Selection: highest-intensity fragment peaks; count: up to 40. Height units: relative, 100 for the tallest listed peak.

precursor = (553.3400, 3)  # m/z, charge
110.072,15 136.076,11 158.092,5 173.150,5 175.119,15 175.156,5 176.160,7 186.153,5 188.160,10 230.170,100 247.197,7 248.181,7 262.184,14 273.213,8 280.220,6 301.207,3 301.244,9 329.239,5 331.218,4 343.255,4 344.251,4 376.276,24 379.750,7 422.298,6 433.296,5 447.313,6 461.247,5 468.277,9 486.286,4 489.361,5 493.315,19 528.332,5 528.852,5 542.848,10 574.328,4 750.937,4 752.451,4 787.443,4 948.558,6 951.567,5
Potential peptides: {"(tmt)-K(tmt)NGINVIASQR": "strong"}
Chemical formula: C66[13C]8H130N20[15N]2O20
Calculated mass: 1657.0041 Da
Explained intensity: 43%
Backbone bonds with an ion: 6 of 10
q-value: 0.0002
Organism: Mus musculus
Stretches of unproven order: K1-G3, A8-Q10
Identified fragments:
230.170 → tag ion
493.315 → b5(2+)
175.119 → y1
542.848 → b6(2+)
379.750 → b3(2+)
461.247 → y4
158.092 → y1-17
787.443 → y7
574.328 → y5

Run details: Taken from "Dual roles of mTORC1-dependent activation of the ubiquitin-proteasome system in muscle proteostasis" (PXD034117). The biological source of the sample is Mus musculus. Sample conditions: material: skeletal muscle. enzyme=trypsin. The data come from Q Exactive HF.